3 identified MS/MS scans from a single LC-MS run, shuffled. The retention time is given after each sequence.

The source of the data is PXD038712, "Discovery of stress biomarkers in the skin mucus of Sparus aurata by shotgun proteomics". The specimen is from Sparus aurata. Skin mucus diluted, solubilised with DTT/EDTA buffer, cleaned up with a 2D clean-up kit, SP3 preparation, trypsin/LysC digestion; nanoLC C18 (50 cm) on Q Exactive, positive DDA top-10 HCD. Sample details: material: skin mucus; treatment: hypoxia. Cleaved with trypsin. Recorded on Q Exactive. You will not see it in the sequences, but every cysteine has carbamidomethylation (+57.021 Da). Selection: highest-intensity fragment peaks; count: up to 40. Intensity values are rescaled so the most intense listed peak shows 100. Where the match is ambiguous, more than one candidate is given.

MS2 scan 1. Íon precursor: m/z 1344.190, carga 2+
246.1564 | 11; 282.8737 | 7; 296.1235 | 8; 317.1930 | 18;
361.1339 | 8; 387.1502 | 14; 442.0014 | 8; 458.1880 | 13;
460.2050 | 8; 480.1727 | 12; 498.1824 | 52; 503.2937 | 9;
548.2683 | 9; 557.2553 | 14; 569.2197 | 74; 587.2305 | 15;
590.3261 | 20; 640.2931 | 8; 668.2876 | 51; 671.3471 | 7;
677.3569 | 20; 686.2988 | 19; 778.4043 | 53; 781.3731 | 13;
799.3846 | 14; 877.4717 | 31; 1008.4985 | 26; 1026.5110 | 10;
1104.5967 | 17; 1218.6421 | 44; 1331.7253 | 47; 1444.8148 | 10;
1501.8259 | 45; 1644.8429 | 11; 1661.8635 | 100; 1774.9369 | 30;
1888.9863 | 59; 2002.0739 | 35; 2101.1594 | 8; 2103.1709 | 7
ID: EPSSDAVINICGILNNLVTSSSVAAR
Conf.: 99%
Labelled peaks: 246.1564 y2, 317.1930 y3, 503.2937 y5, 590.3261 y6, 677.3569 y7, 778.4043 y8, 877.4717 y9, 1104.5967 y11, 1218.6421 y12, 1331.7253 y13, 1444.8148 y14, 1501.8259 y15, 1661.8635 y16, 1774.9369 y17, 1888.9863 y18, 2002.0739 y19, 2101.1594 y20, 587.2305 b6, 686.2988 b7, 799.3846 b8, 1026.5110 b10, 1644.8429 y16-NH3, 296.1235 b3-H2O, 498.1824 b5-H2O, 569.2197 b6-H2O, 668.2876 b7-H2O, 781.3731 b8-H2O, 1008.4985 b10-H2O, 361.1339 int(SSDA), 387.1502 int(PSSD), 458.1880 int(PSSDA), 557.2553 int(PSSDAV)
Retention time: 147.3 min

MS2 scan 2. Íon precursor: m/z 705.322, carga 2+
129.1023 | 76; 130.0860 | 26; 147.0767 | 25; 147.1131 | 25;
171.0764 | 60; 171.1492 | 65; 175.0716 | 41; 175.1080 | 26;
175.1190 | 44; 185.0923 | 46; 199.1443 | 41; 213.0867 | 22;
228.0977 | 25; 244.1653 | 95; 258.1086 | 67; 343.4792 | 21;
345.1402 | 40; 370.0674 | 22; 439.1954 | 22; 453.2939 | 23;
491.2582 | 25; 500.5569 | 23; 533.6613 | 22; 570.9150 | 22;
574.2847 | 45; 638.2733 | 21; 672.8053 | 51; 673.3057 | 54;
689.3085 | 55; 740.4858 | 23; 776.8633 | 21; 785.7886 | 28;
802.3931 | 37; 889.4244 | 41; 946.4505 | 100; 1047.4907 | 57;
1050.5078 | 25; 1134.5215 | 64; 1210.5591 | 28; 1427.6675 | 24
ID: SSTSTGSLDSGGEPK
Conf.: 99%
Labelled peaks: 147.1131 y1, 244.1653 y2, 574.2847 y6, 689.3085 y7, 802.3931 y8, 889.4244 y9, 946.4505 y10, 1047.4907 y11, 1134.5215 y12, 175.0716 b2, 129.1023 y1-H2O, 130.0860 y1-NH3, 258.1086 b3-H2O, 345.1402 b4-H2O, 147.0767 a2
Retention time: 20.2 min

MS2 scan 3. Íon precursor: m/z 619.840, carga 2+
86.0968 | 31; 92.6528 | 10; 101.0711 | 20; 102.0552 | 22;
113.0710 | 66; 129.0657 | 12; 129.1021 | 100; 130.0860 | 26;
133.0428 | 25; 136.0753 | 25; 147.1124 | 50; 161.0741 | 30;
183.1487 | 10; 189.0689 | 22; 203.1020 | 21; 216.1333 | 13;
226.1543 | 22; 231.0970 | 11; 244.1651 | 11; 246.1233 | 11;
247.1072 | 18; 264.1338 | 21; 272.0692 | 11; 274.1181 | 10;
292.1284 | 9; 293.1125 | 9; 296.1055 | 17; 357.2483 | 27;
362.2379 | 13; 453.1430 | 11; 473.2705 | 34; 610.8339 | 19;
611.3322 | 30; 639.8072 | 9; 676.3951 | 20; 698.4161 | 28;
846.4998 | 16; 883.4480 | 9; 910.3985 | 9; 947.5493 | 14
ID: QYTGINSISKK
Conf.: 99%
Labelled peaks: 147.1124 y1, 362.2379 y3, 676.3951 y6, 846.4998 y8, 947.5493 y9, 292.1284 b2, 129.1021 y1-H2O, 130.0860 y1-NH3, 274.1181 b2-H2O, 101.0711 a1, 264.1338 a2, 610.8339 p-H2O^2, 86.0968 L/I immonium, 136.0753 Y immonium
Retention time: 22.1 min